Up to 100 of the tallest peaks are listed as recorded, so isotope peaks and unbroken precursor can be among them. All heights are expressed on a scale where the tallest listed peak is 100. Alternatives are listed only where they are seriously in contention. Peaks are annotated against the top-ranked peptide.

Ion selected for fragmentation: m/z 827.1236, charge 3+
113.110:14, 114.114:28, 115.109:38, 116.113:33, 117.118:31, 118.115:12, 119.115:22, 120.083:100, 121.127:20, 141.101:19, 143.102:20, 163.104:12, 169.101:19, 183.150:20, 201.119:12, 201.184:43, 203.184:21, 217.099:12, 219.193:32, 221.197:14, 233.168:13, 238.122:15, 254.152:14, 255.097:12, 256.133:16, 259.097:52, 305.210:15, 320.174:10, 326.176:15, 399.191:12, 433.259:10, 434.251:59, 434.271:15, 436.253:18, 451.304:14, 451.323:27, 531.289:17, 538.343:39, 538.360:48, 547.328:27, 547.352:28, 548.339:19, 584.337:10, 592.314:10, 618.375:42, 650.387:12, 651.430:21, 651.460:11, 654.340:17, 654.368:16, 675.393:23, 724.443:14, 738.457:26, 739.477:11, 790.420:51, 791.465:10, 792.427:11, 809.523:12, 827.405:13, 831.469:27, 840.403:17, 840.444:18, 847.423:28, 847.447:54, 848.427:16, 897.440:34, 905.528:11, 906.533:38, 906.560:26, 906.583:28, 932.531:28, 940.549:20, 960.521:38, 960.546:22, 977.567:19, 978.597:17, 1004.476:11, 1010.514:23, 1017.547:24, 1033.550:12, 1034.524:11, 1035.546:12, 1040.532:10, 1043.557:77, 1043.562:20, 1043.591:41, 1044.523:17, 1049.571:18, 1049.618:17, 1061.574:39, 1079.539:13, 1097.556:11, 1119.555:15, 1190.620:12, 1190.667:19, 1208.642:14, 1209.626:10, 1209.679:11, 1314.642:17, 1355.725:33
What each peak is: {"451.323": "y1", "538.343": "y2", "724.443": "y4", "1049.618": "y7", "436.253": "b1", "654.368": "b3", "897.440": "b6", "1010.514": "b7", "1097.556": "b8", "1079.539": "b8-H2O", "305.210": "intact tag", "113.110": "reporter", "114.114": "reporter", "115.109": "reporter", "116.113": "reporter", "117.118": "reporter", "118.115": "reporter", "119.115": "reporter"}
Peptide call: [iTRAQ8plex]-MFAADGLSFSVPIDSVSK[iTRAQ8plex] (90%)
Modifications: an iTRAQ 8-plex tag on the N-terminus and an iTRAQ 8-plex tag on K18; Formula: C98[13C]14H179N25[15N]2O33S; Error: +8.1 ppm; Matched intensity: 18%; Backbone bonds with an ion: 9 of 17; Observed mass: 2478.349 Da; Order not shown by the fragments: F2-A3, A4-G6, F9-V11, P12-D14, S15-V16

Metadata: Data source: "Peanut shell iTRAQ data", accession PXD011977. The sample derives from Arachis hypogaea. Protease for the digest: trypsin. Run on TripleTOF 5600.